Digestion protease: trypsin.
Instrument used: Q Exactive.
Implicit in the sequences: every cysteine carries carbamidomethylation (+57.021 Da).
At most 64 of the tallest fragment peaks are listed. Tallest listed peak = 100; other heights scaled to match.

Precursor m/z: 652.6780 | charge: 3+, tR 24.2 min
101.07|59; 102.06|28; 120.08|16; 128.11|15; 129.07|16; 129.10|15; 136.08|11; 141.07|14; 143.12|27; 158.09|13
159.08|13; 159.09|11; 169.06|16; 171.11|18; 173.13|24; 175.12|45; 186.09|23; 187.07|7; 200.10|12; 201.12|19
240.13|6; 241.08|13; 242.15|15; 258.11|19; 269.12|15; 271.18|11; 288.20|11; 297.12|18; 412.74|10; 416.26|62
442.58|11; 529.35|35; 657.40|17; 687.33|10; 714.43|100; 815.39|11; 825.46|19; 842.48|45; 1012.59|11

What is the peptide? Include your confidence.
VTGTQEAQEGLQGQLGALR
Match confidence: very strong, 99%

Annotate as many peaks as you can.
175.12 (y1) | 288.20 (y2) | 416.26 (y4) | 529.35 (y5) | 657.40 (y6) | 714.43 (y7) | 842.48 (y8) | 1012.59 (y10) | 201.12 (b2) | 687.33 (b7) | 815.39 (b8) | 158.09 (y1-NH3) | 271.18 (y2-NH3) | 825.46 (y8-NH3) | 240.13 (b3-H2O) | 173.13 (a2) | 129.07 (int(GA)) | 141.07 (int(TG-H2O)) | 143.12 (int(GL-CO)) | 159.08 (int(TG)) | 169.06 (int(EG-H2O)) | 171.11 (int(GL)) | 186.09 (int(QG)) | 187.07 (int(EG)) | 200.10 (int(AQ)) | 242.15 (int(LQ)) | 258.11 (int(QE)) | 101.07 (imm(Q)) | 102.06 (imm(E))

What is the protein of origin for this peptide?
Myocilin (Myoc, O70624), residues 93 to 111; it is shared, with other genes numbering 1.